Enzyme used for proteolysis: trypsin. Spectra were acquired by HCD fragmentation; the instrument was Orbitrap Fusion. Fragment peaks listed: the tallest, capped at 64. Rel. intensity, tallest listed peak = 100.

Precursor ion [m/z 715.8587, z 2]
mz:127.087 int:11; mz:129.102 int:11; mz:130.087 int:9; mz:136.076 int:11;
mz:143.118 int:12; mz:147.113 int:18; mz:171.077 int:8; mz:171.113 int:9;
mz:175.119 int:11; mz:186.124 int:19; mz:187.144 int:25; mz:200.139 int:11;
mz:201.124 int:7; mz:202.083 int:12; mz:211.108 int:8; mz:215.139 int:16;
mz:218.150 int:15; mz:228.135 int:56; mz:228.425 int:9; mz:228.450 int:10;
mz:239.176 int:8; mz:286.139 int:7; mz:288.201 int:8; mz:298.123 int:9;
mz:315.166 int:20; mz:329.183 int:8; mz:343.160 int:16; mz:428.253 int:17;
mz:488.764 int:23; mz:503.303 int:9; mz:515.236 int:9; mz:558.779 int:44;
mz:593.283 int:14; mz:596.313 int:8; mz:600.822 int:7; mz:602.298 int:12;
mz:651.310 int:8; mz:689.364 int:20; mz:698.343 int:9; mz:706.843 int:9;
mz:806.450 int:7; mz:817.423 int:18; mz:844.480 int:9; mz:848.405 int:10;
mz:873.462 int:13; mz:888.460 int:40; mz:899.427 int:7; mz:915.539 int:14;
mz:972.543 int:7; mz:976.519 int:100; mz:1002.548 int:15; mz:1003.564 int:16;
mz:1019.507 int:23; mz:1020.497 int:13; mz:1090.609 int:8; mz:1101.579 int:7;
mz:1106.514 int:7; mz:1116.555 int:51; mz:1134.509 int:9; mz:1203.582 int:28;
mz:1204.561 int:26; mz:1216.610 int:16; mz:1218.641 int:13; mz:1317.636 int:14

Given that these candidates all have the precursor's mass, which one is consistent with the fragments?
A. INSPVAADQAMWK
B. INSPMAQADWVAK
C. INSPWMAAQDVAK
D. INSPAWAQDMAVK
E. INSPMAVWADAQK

INSPMAQADWVAK, choice B. Matched b and y fragment ions: 9 for A, 14 for B, 10 for C, 9 for D and 12 for E.

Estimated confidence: 0.99
Identified fragments: 129.102 y1-H2O+ | 130.087 y1-NH3+ | 143.118 internal VA-CO | 147.113 y1+ | 171.113 internal VA | 200.139 a2+ | 201.124 y2-NH3+ | 202.083 internal NS | 211.108 b2-NH3+ | 218.150 y2+ | 228.135 b2+ | 315.166 b3+ | 503.303 y4+ | 558.779 y10++ | 593.283 y11-H2O++ | 602.298 y11++ | 689.364 y6+ | 817.423 y7+ | 888.460 y8+ | 1019.507 y9+ | 1116.555 y10+ | 1203.582 y11+ | 1317.636 y12+